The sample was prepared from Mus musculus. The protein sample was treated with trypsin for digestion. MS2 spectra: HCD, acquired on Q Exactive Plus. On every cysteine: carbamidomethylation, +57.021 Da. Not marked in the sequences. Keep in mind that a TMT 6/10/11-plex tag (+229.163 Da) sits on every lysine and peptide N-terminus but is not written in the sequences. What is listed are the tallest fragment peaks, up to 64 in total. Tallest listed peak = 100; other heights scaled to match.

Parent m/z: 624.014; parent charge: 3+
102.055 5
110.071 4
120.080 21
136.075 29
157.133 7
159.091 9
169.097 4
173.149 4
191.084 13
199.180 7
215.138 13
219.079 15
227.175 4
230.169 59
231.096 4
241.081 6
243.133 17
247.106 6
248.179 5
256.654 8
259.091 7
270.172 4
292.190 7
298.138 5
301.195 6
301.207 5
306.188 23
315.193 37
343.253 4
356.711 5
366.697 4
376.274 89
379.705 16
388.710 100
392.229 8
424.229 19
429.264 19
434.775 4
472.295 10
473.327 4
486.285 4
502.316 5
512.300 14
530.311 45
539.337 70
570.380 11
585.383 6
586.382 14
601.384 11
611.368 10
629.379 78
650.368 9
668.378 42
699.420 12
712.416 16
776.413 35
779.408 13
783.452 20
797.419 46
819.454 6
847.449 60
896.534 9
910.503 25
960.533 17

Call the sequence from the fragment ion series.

From precursor m/z 624.014 and charge 3+, the neutral mass comes to 1869.020 Da.

Stepping through the y ions from the C-terminus, beginning from water plus a proton (19.018):
y1 376.274: +357.256 = K(+229.16)
y2 539.337: +163.063 = Y
y3 668.378: +129.041 = E
y4 797.419: +129.041 = E
y5 910.503: +113.084 = L/I
Difference between MH+ and the last y ion: 959.52 = an open gap

Series: b; read from: N-terminus; start: a proton (1.007):
b1 301.207: +300.200 = A with the terminal +229.16
b2 429.264: +128.057 = Q
b3 530.311: +101.047 = T
b4 629.379: +99.068 = V
b5 776.413: +147.034 = M(+15.99)
b6 847.449: +71.036 = A
b7 960.533: +113.084 = L/I

The spectrum matches AQTVM[+15.9949]ALLEEYK, whose calculated mass is 1869.032 Da. The steps do not tell L from I, so the letters chosen there are not shown by the ladders.

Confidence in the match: 99%
Identified fragments:
- y1+, 376.274
- b4+, 629.379
- y2+, 539.337
- b6+, 847.449
- tag ion, 230.169
- y4+, 797.419
- b3+, 530.311
- y3+, 668.378
- b5+, 776.413
- immonium Y, 136.075
- y5+, 910.503
- b6-CH4SO+, 783.452
- b2+, 429.264
- int(LE), 243.133
- b7+, 960.533
- b5-CH4SO+, 712.416
- int(M[+15.9949]A), 219.079
- y6++, 512.300
- int(M[+15.9949]A-CO), 191.084
- y4-H2O+, 779.408
- int(LE-CO), 215.138
- a4+, 601.384
- b4-H2O+, 611.368
- y3-H2O+, 650.368
- b7-CH4SO+, 896.534
- int(LL-CO), 199.180
- int(EE), 259.091
- a6+, 819.454
- int(EE-H2O), 241.081
- b1+, 301.207
- a3+, 502.316
- immonium E, 102.055
- int(EE-CO), 231.096
- int(LL), 227.175
- y2++, 270.172